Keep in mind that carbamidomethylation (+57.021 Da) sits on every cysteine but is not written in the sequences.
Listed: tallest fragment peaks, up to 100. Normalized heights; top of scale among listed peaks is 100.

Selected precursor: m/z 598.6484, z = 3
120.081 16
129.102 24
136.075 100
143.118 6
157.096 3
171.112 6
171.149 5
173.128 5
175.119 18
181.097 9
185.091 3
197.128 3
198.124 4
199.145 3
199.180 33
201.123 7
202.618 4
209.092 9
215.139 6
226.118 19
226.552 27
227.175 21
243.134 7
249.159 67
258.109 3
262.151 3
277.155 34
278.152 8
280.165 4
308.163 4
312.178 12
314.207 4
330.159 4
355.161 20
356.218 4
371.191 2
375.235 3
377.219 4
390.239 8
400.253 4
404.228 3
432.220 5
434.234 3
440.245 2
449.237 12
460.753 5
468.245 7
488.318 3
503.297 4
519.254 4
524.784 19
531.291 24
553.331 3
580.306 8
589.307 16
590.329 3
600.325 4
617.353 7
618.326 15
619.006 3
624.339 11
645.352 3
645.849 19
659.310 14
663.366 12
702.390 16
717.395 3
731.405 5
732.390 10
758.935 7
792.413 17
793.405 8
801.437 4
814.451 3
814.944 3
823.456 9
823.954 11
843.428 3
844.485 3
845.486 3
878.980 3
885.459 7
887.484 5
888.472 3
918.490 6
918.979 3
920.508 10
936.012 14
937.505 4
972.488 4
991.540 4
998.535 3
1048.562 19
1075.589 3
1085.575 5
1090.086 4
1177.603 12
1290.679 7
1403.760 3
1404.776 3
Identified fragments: imm(Y) (136.075) | y1+ (175.119) | y2+ (262.151) | y3+ (375.235) | y4+ (488.318) | y10++ (580.306) | y6+ (732.390)
Peptide matches:
  EYKTIAENLDEILSR (0.98)
Mods: none | Formula: C78H128N20O28 | Calculated mass: 1792.9207 Da | Precursor mass error: +1.5 ppm | Intensity explained: 15% | Bonds covered: 6 of 14

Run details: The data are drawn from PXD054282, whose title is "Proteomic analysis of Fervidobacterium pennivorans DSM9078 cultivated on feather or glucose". Sample from Fervidobacterium pennivorans DSM 9078. Conditions of this sample: strain: DSM 9078; genome: CP003260. Proteins were subjected to digestion with trypsin. Instrument | Orbitrap Exploris 480.